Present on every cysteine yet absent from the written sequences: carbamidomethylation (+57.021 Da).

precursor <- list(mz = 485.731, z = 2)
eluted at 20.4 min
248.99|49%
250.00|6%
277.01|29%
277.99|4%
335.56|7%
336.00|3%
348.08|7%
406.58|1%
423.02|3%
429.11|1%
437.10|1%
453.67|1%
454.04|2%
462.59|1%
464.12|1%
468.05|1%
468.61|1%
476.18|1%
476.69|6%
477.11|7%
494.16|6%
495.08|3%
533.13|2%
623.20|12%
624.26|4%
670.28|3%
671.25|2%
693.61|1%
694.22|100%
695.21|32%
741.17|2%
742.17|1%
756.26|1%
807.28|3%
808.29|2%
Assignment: YLAEAM[+15.9949]EK
How sure: very high
Mods: oxidation on M6 | Formula: C42H67N9O15S | Matched intensity: 73% | Bond coverage: 5 of 7
Interpreted peaks:
248.99|49% = a2
250.00|6% = unknown
277.01|29% = b2
277.99|4% = unknown
335.56|7% = unknown
336.00|3% = unknown
348.08|7% = b3
406.58|1% = unknown
423.02|3% = y3
429.11|1% = unknown
437.10|1% = unknown
453.67|1% = unknown
454.04|2% = unknown
462.59|1% = unknown
464.12|1% = unknown
468.05|1% = unknown
468.61|1% = unknown
476.18|1% = unknown
476.69|6% = prec-H2O 2+
477.11|7% = unknown
494.16|6% = y4
495.08|3% = y4 isotope
533.13|2% = unknown
623.20|12% = y5
624.26|4% = y5 isotope
670.28|3% = unknown
671.25|2% = unknown
693.61|1% = unknown
694.22|100% = y6
695.21|32% = unknown
741.17|2% = unknown
742.17|1% = unknown
756.26|1% = unknown
807.28|3% = y7
808.29|2% = y7 isotope

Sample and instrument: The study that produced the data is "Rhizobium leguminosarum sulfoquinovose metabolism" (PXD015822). Sample organism: Rhizobium cf. leguminosarum. The study examines how Rhizobium leguminosarum metabolises sulfoquinovose by comparing whole-cell proteomes of cultures grown with and without sulfoquinovose. Five biological replicates per growth condition were analysed by label-free quantification. The sample: material: whole cell lysate; treatment: sulfoquinovose. The protein sample was treated with trypsin for digestion. Spectra were acquired by CID fragmentation; the instrument was LTQ Orbitrap Elite. Fragments were measured at unit resolution, so match them within 0.5 m/z.